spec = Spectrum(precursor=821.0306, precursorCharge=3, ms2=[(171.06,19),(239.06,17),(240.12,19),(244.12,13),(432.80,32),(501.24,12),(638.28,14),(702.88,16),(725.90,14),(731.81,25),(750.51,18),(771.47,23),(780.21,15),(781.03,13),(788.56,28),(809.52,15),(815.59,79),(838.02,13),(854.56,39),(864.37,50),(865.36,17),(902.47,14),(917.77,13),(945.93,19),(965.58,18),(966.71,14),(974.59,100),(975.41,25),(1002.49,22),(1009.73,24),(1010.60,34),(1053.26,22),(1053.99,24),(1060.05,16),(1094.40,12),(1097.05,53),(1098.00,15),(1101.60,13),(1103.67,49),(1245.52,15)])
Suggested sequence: unassigned
Observed mass: 2460.070 Da

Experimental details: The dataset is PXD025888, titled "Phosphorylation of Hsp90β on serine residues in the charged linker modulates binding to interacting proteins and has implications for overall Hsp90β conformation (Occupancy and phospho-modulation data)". Sample origin: Homo sapiens. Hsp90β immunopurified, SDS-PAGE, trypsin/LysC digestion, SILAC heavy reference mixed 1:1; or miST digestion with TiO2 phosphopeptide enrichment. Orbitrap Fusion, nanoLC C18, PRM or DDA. Acquisition instrument: Orbitrap Fusion. Fragment tolerance: 0.5 m/z.